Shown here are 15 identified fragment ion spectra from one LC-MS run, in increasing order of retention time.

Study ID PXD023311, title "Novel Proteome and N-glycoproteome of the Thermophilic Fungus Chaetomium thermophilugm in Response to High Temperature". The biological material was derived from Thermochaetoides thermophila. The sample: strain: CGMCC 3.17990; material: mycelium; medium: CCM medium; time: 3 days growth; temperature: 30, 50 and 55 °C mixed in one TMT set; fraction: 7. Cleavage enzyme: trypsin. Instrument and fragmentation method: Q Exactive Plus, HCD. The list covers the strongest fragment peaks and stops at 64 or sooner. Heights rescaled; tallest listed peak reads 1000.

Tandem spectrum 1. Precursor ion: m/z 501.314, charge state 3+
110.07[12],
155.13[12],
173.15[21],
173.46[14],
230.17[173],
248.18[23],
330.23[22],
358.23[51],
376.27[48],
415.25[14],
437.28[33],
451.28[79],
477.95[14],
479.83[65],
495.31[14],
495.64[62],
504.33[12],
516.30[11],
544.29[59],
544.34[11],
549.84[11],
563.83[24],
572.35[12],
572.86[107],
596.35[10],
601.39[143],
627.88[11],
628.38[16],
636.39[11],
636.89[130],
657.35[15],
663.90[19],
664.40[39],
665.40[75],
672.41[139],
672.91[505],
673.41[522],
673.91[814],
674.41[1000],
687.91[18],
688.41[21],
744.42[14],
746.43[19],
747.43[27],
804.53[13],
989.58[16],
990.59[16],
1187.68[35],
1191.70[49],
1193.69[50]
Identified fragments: 376.27 y1+; 504.33 y2+; 601.39 y3+; 479.83 y4++; 544.34 y5++; 572.86 y6++; 358.23 b1+; 415.25 b2+; 544.29 b3+; 451.28 b4++; 563.83 b6++; 330.23 a1+; 516.30 a3+; 495.31 parent-H2O+++; 495.64 parent-NH3+++; 230.17 tag ion
Best candidate: (tmt)-QGEK(tmt)PQK(tmt)
Match probability: 99%
Bond coverage: 6 of 6
Protein match: 60S ribosomal protein L6 (CTHT_0009640, G0S0D6)
Taxon: Chaetomium thermophilum

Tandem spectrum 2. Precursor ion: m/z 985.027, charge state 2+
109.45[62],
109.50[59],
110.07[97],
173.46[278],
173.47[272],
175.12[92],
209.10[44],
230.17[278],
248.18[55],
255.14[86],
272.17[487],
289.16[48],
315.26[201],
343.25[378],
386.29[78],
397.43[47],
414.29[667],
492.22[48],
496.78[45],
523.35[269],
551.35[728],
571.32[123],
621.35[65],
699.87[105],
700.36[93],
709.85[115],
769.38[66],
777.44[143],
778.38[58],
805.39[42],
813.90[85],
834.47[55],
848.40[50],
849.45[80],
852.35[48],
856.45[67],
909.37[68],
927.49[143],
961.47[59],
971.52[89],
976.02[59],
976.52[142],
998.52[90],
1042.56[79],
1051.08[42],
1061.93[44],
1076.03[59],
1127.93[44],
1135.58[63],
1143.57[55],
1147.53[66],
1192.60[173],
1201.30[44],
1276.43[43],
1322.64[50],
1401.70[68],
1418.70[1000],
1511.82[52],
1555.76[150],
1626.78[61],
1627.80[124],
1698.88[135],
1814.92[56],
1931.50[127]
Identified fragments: 175.12 y1+; 272.17 y2+; 571.32 y5+; 700.36 y6+; 856.45 y8+; 927.49 y9+; 998.52 y10+; 1135.58 y11+; 1192.60 y12+; 1418.70 y14+; 709.85 y14++; 1555.76 y15+; 778.38 y15++; 1626.78 y16+; 813.90 y16++; 343.25 b1+; 414.29 b2+; 551.35 b3+; 777.44 b5+; 834.47 b6+; 971.52 b7+; 1042.56 b8+; 699.87 b12++; 1511.82 b13+; 849.45 b15++; 255.14 y2-NH3+; 769.38 y15-H2O++; 805.39 y16-NH3++; 315.26 a1+; 386.29 a2+; 523.35 a3+; 976.02 parent-H2O++; 976.52 parent-NH3++; 209.10 AH internal; 492.22 PEGHA internal; 110.07 Imm-H; 230.17 tag ion
Best candidate: (tmt)-IAHPEGHAAGVELGEPR
Match probability: 99%
Bond coverage: 13 of 16
Protein match: Putative woronin body protein (CTHT_0014000, G0S1L2)
Taxon: Chaetomium thermophilum

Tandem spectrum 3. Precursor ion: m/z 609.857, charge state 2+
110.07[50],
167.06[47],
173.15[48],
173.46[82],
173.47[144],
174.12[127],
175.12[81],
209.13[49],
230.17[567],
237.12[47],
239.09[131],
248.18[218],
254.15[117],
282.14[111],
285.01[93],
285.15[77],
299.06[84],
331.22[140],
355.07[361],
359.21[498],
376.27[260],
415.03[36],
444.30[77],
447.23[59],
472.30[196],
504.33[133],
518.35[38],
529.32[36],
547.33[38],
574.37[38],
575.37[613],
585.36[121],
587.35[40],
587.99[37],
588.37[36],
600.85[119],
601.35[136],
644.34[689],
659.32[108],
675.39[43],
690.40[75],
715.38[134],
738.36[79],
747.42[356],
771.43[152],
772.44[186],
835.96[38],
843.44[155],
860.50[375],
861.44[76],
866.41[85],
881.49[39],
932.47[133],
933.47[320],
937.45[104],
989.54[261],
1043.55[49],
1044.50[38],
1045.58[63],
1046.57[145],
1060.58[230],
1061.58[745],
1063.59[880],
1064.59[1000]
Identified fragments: 376.27 y1+; 504.33 y2+; 575.37 y3+; 690.40 y4+; 747.42 y5+; 860.50 y6+; 359.21 b1+; 472.30 b2+; 529.32 b3+; 644.34 b4+; 715.38 b5+; 843.44 b6+; 331.22 a1+; 444.30 a2+; 600.85 parent-H2O++; 601.35 parent-NH3++; 230.17 tag ion
Best candidate: (tmt)-EIGDAQK(tmt)
Match probability: 99%
Bond coverage: 6 of 6
Protein match: NADH:ubiquinone reductase (non-electrogenic) (CTHT_0027180, G0S6X2)
Taxon: Chaetomium thermophilum

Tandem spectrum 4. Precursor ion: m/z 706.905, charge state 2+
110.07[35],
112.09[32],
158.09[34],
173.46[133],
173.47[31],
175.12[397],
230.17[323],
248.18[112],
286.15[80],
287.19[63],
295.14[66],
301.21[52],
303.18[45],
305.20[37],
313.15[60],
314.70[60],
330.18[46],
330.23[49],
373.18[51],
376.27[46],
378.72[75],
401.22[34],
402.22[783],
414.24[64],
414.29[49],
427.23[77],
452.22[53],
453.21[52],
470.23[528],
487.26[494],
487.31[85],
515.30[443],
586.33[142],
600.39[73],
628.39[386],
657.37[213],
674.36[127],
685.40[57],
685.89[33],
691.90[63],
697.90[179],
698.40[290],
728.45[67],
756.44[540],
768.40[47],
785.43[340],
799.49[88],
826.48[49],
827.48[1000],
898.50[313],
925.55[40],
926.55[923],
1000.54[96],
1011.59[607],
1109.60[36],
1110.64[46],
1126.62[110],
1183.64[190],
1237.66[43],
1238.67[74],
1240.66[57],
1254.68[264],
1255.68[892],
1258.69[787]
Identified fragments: 175.12 y1+; 303.18 y2+; 487.26 y4+; 586.33 y5+; 657.37 y6+; 785.43 y7+; 898.50 y8+; 1011.59 y9+; 1126.62 y10+; 287.19 b1+; 402.22 b2+; 515.30 b3+; 628.39 b4+; 756.44 b5+; 827.48 b6+; 926.55 b7+; 1110.64 b9+; 158.09 y1-NH3+; 286.15 y2-NH3+; 373.18 y3-NH3+; 470.23 y4-NH3+; 768.40 y7-NH3+; 1109.60 y10-NH3+; 487.31 a3+; 600.39 a4+; 728.45 a5+; 799.49 a6+; 697.90 parent-H2O++; 698.40 parent-NH3++; 295.14 PSQ-H2O internal; 313.15 PSQ internal; 112.09 Imm-R-NH3; 230.17 tag ion
Best candidate: (tmt)-GDIIQAVPSQR
Match probability: 99%
Bond coverage: 9 of 10
Protein match: Anthranilate synthase component I-like protein (CTHT_0045450, G0S9D5)
Taxon: Chaetomium thermophilum

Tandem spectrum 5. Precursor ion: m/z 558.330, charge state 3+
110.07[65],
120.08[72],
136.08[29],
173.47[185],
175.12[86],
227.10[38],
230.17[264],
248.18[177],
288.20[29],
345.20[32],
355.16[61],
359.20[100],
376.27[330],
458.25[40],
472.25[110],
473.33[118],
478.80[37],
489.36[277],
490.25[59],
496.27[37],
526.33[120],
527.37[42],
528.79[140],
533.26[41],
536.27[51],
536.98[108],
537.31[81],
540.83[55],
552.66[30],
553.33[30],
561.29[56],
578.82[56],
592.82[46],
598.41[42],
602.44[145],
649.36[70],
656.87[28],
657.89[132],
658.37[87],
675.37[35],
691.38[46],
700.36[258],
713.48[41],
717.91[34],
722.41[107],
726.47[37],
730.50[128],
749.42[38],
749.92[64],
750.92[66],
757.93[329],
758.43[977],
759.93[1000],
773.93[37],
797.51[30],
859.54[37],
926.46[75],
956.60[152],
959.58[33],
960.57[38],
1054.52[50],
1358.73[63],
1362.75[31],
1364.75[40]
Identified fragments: 376.27 y1+; 489.36 y2+; 602.44 y3+; 730.50 y4+; 859.54 y5+; 956.60 y6+; 478.80 y6++; 657.89 y9++; 490.25 b2+; 561.29 b3+; 359.20 b4++; 472.25 b6++; 536.27 b7++; 592.82 b8++; 649.36 b9++; 713.48 y4-NH3+; 700.36 b4-NH3+; 926.46 b6-NH3+; 1054.52 b7-NH3+; 552.66 parent-NH3+++; 355.16 PEQ internal; 230.17 tag ion
Best candidate: (tmt)-EMARPEQILK(tmt)
Match probability: 99%
Bond coverage: 9 of 9
Protein match: 2-dehydropantoate 2-reductase (CTHT_0043150, G0SAQ8)
Taxon: Chaetomium thermophilum

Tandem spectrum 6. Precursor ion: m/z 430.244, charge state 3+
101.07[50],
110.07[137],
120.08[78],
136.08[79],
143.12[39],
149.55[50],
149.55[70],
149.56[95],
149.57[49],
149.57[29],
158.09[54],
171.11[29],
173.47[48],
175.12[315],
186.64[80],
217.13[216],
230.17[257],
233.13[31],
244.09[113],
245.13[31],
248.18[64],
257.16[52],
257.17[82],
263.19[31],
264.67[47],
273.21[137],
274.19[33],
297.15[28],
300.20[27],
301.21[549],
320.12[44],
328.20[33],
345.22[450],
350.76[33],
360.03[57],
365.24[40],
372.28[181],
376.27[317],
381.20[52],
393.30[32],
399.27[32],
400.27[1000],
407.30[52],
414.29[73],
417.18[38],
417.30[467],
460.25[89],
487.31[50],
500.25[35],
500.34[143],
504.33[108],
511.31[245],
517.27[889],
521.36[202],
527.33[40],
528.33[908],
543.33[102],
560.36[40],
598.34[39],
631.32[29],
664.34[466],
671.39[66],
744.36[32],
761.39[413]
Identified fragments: 175.12 y1+; 274.19 y2+; 345.22 y3+; 460.25 y4+; 517.27 y5+; 664.34 y6+; 761.39 y7+; 381.20 y7++; 297.15 y8+++; 301.21 b1+; 400.27 b2+; 528.33 b3+; 158.09 y1-NH3+; 257.16 y2-NH3+; 328.20 y3-NH3+; 500.25 y5-NH3+; 744.36 y7-NH3+; 511.31 b3-NH3+; 273.21 a1+; 372.28 a2+; 500.34 a3+; 143.12 AV-CO internal; 171.11 AV internal; 217.13 PF-CO internal; 244.09 GDA internal; 245.13 PF internal; 320.12 FGD internal; 417.18 PFGD internal; 101.07 Imm-Q; 120.08 Imm-F; 230.17 tag ion
Best candidate: (tmt)-AVQPFGDAVR
Match probability: 99%
Bond coverage: 9 of 9
Protein match: nitric oxide dioxygenase (CTHT_0019520, G0S336)
Taxon: Chaetomium thermophilum

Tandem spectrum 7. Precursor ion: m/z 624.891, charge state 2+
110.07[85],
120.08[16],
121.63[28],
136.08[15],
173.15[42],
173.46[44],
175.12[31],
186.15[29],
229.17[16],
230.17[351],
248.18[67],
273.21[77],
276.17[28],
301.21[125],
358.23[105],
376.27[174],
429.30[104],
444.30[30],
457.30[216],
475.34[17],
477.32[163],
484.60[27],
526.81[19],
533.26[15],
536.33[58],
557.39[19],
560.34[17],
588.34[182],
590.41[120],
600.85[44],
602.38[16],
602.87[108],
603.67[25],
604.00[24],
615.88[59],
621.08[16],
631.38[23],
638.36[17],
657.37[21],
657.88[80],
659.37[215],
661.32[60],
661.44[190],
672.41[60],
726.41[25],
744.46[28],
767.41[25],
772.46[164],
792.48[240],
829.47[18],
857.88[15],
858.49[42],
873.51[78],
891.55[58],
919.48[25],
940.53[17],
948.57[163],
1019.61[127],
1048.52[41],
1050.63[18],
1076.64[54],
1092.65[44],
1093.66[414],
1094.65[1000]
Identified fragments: 376.27 y1+; 477.32 y2+; 590.41 y3+; 661.44 y4+; 792.48 y5+; 891.55 y6+; 948.57 y7+; 301.21 b1+; 358.23 b2+; 457.30 b3+; 588.34 b4+; 659.37 b5+; 772.46 b6+; 873.51 b7+; 273.21 a1+; 429.30 a3+; 560.34 a4+; 631.38 a5+; 744.46 a6+; 615.88 parent-H2O++; 230.17 tag ion
Best candidate: (tmt)-AGVMALTK(tmt)
Match probability: 99%
Bond coverage: 7 of 7
Protein match: Short chain dehydrogenase-like protein (CTHT_0014840, G0S1U4)
Taxon: Chaetomium thermophilum

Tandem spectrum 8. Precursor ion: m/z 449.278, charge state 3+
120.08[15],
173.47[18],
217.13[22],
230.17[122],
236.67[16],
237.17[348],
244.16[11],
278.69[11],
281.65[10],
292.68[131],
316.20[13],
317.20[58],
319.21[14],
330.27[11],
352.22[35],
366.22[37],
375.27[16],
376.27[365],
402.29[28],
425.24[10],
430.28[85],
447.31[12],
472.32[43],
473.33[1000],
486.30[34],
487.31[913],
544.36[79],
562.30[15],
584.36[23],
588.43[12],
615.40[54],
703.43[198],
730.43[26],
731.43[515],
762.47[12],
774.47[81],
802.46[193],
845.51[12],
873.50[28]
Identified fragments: 376.27 y1+; 473.33 y2+; 237.17 y2++; 544.36 y3+; 615.40 y4+; 762.47 y5+; 317.20 b1+; 430.28 b2+; 487.31 b3+; 584.36 b4+; 731.43 b5+; 802.46 b6+; 873.50 b7+; 402.29 a2+; 703.43 a5+; 774.47 a6+; 845.51 a7+; 120.08 Imm-F; 230.17 tag ion
Best candidate: (tmt)-SIGPFAAPK(tmt)
Match probability: 99%
Bond coverage: 8 of 8
Protein match: Acetyl-coenzyme A synthetase (CTHT_0004420, G0RZW2)
Taxon: Chaetomium thermophilum

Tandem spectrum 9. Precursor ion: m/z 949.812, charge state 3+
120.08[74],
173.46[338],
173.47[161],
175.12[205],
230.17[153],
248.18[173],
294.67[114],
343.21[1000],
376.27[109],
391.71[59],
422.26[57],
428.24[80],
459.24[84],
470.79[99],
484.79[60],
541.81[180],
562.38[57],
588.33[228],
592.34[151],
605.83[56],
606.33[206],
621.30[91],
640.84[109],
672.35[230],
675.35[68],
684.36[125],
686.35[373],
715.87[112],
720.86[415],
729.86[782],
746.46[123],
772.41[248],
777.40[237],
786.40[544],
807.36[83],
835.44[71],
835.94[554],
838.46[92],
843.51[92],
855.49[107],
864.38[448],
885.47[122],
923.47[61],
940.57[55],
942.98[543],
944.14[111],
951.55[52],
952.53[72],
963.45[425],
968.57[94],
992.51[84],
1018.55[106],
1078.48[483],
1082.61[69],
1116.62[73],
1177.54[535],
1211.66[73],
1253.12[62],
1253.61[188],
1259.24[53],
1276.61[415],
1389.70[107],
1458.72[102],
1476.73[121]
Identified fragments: 175.12 y1+; 343.21 y3+; 621.30 y5+; 807.36 y7+; 864.38 y8+; 963.45 y9+; 1078.48 y10+; 1177.54 y11+; 1276.61 y12+; 1389.70 y13+; 1476.73 y14+; 588.33 b3+; 294.67 b3++; 855.49 b6+; 428.24 b6++; 968.57 b7+; 484.79 b7++; 1082.61 b8+; 541.81 b8++; 1211.66 b9+; 606.33 b9++; 686.35 b10++; 1458.72 b11+; 729.86 b11++; 786.40 b12++; 835.94 b13++; 885.47 b14++; 942.98 b15++; 992.51 b16++; 1253.12 b21++; 838.46 b6-NH3+; 951.55 b7-NH3+; 720.86 b11-H2O++; 777.40 b12-H2O++; 944.14 parent-NH3+++; 230.17 tag ion
Best candidate: (tmt)-SRDPAVLNEC(cam)SIVVDVGGEYDPAR
Match probability: 99%
Bond coverage: 16 of 23
Protein match: Putative GAMM1 protein (CTHT_0046200, G0S9K4)
Taxon: Chaetomium thermophilum

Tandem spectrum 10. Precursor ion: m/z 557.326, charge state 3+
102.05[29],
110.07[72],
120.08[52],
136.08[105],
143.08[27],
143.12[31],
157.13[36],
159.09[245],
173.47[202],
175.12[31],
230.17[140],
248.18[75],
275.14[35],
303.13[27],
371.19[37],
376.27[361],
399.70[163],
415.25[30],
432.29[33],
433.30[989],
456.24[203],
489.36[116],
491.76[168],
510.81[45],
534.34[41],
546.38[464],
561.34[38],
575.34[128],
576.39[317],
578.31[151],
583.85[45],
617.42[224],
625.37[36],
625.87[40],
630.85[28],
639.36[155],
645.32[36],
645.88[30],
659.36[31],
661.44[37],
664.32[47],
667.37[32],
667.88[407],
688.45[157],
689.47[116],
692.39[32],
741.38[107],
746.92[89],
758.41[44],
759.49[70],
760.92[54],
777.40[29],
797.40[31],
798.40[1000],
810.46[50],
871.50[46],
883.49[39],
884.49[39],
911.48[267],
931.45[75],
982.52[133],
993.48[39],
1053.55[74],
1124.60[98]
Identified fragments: 376.27 y1+; 433.30 y2+; 546.38 y3+; 617.42 y4+; 688.45 y5+; 759.49 y6+; 692.39 y11++; 415.25 b2+; 578.31 b3+; 741.38 b4+; 798.40 b5+; 911.48 b6+; 982.52 b7+; 1053.55 b8+; 1124.60 b9+; 883.49 a6+; 143.08 AA internal; 136.08 Imm-Y; 230.17 tag ion; 884.49 a6+ iso1
Best candidate: (tmt)-GQYYGIAAAIGK(tmt)
Match probability: 99%
Bond coverage: 11 of 11
Protein match: Major facilitator superfamily (MFS) profile domain-containing protein (CTHT_0042430, G0SAI7)
Taxon: Chaetomium thermophilum

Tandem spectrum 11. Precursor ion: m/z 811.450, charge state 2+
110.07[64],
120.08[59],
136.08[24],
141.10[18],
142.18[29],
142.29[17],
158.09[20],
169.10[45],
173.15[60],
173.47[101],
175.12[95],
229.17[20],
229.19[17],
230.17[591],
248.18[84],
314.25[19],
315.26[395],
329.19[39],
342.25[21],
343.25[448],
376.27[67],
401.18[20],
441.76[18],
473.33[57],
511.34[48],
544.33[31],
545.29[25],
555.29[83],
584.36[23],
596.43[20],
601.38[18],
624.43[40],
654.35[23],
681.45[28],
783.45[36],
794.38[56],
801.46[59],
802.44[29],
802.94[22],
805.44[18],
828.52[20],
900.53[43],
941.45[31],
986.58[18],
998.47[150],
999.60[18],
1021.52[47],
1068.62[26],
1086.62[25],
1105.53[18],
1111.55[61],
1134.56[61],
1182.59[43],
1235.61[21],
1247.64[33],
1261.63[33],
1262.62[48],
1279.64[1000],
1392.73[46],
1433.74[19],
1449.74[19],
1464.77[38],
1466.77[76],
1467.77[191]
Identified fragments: 175.12 y1+; 794.38 y7+; 941.45 y8+; 998.47 y9+; 1111.55 y10+; 1182.59 y11+; 1279.64 y12+; 343.25 b1+; 511.34 b3+; 624.43 b4+; 681.45 b5+; 828.52 b6+; 986.58 b8+; 158.09 y1-NH3+; 401.18 y3-NH3+; 1261.63 y12-H2O+; 1262.62 y12-NH3+; 315.26 a1+; 596.43 a4+; 802.44 parent-H2O++; 802.94 parent-NH3++; 141.10 PA-CO internal; 169.10 PA internal; 120.08 Imm-F; 230.17 tag ion
Best candidate: (tmt)-IPAIGFGTFANER
Match probability: 99%
Bond coverage: 8 of 12
Protein match: NADP-dependent oxidoreductase domain-containing protein (CTHT_0031880, G0S4W2)
Taxon: Chaetomium thermophilum

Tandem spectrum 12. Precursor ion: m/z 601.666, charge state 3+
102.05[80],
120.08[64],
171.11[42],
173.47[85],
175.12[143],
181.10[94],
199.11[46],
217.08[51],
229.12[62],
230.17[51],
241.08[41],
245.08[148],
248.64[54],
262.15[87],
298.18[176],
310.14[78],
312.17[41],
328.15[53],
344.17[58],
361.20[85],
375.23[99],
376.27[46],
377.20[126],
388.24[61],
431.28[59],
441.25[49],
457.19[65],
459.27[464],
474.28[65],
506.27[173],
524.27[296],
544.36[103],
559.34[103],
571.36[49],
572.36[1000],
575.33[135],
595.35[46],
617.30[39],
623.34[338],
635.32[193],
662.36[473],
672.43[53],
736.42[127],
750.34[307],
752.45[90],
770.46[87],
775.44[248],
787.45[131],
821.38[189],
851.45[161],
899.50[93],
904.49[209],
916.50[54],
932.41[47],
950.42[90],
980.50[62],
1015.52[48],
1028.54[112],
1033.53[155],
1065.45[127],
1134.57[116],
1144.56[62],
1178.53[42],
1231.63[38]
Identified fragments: 175.12 y1+; 361.20 y2+; 474.28 y3+; 575.33 y4+; 662.36 y5+; 775.44 y6+; 904.49 y7+; 1033.53 y8+; 1134.57 y9+; 1231.63 y10+; 388.24 b2+; 459.27 b3+; 572.36 b4+; 770.46 b6+; 899.50 b7+; 1028.54 b8+; 344.17 y2-NH3+; 1015.52 y8-H2O+; 752.45 b6-H2O+; 431.28 a3+; 544.36 a4+; 171.11 PT-CO internal; 181.10 PT-H2O internal; 199.11 PT internal; 310.14 PTE-H2O internal; 328.15 PTE internal; 457.19 PTEE internal; 102.05 Imm-E; 230.17 tag ion
Best candidate: (tmt)-ASALPTEELSTIWR
Match probability: 99%
Bond coverage: 12 of 13
Protein match: Uncharacterized protein (CTHT_0054120, G0SBM6)
Taxon: Chaetomium thermophilum
Apparently also in the isolation window: (tmt)-M(ox)FVLDEADEMLSR [z=3] - 262.15 y2+; 375.23 y3+; 506.27 y4+; 524.27 b2+; 623.34 b3+; 635.32 y5+; 736.42 b4+; 750.34 y6+; 821.38 y7+; 851.45 b5+; 950.42 y8+; 980.50 b6+; 1065.45 y9+; 1178.53 y10+

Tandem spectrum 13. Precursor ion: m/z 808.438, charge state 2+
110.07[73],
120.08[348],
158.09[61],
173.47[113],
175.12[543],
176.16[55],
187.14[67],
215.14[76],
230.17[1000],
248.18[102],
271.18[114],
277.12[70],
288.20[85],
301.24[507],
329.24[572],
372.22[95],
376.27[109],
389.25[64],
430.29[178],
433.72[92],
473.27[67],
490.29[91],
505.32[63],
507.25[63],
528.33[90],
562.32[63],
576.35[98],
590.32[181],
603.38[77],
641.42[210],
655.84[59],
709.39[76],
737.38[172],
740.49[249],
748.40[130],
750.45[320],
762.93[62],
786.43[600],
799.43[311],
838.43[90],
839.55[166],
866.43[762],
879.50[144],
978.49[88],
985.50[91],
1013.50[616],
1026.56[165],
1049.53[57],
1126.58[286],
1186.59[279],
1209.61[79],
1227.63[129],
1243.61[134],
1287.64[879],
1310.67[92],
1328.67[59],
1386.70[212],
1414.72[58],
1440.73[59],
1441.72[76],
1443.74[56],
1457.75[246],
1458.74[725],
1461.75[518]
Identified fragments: 175.12 y1+; 288.20 y2+; 389.25 y3+; 490.29 y4+; 603.38 y5+; 750.45 y6+; 879.50 y7+; 1026.56 y8+; 1186.59 y9+; 1287.64 y10+; 329.24 b1+; 430.29 b2+; 590.32 b3+; 737.38 b4+; 866.43 b5+; 1013.50 b6+; 1126.58 b7+; 1227.63 b8+; 1328.67 b9+; 158.09 y1-NH3+; 271.18 y2-NH3+; 372.22 y3-NH3+; 473.27 y4-NH3+; 1209.61 b8-H2O+; 1310.67 b9-H2O+; 301.24 a1+; 562.32 a3+; 709.39 a4+; 838.43 a5+; 985.50 a6+; 799.43 parent-H2O++; 187.14 LT-CO internal; 215.14 LT internal; 277.12 FE internal; 120.08 Imm-F; 230.17 tag ion
Best candidate: (tmt)-VTC(cam)FEFLTTLR
Match probability: 99%
Bond coverage: 10 of 10
Protein match: Synaptobrevin homolog YKT6 (CTHT_0032860, G0S5G3)
Taxon: Chaetomium thermophilum

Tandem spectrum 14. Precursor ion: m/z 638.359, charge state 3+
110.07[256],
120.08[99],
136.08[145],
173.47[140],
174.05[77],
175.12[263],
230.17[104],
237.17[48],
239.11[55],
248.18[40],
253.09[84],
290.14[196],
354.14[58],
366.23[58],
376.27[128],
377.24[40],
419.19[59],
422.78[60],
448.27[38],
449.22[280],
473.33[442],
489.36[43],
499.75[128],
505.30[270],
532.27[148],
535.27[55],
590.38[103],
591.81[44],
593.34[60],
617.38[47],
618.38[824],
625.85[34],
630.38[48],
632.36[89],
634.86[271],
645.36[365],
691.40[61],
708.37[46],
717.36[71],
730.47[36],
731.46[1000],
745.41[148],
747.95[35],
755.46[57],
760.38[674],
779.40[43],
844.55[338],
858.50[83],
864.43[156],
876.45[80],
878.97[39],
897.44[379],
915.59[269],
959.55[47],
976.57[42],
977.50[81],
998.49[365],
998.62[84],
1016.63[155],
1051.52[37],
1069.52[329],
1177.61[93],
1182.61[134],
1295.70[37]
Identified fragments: 175.12 y1+; 290.14 y2+; 419.19 y3+; 532.27 y4+; 645.36 y5+; 760.38 y6+; 897.44 y7+; 449.22 y7++; 998.49 y8+; 499.75 y8++; 1069.52 y9+; 535.27 y9++; 1182.61 y10+; 591.81 y10++; 1295.70 y11+; 377.24 b1+; 448.27 b2+; 505.30 b3+; 618.38 b4+; 731.46 b5+; 844.55 b6+; 915.59 b7+; 1016.63 b8+; 634.86 b10++; 691.40 b11++; 747.95 b12++; 1051.52 y9-H2O+; 998.62 b8-H2O+; 625.85 b10-H2O++; 590.38 a4+; 632.36 parent-H2O+++; 239.11 TH internal; 253.09 HD internal; 354.14 THD internal; 110.07 Imm-H; 120.08 Imm-F; 230.17 tag ion
Best candidate: (tmt)-FAGILLATHDILEDR
Match probability: 99%
Bond coverage: 14 of 14
Protein match: glucan endo-1,3-beta-D-glucosidase (CTHT_0042220, G0SAG7)
Taxon: Chaetomium thermophilum

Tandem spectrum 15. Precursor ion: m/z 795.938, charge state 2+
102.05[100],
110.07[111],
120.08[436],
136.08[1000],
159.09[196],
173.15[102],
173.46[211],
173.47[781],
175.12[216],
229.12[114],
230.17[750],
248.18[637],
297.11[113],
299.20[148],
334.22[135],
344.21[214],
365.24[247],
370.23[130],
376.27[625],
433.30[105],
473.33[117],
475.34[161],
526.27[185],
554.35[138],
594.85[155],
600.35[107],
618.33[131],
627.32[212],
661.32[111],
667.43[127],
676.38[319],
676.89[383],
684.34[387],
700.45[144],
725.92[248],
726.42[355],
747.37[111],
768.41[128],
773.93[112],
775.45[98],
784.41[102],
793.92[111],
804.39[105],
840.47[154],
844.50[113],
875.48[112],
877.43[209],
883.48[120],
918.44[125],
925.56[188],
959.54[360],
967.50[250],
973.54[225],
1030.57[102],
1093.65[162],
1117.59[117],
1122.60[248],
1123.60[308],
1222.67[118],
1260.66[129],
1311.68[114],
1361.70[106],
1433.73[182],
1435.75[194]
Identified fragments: 175.12 y1+; 844.50 y7+; 973.54 y8+; 1260.66 y11+; 618.33 b4+; 747.37 b5+; 804.39 b6+; 1030.57 b8+; 1117.59 b9+; 102.05 Imm-E; 159.09 Imm-W; 230.17 tag ion
Best candidate: (tmt)-TTADEGLLSLWR
Match probability: 90%
Bond coverage: 7 of 11
Protein match: ADP/ATP translocase (CTHT_0015330, G0S1Y8)
Taxon: Chaetomium thermophilum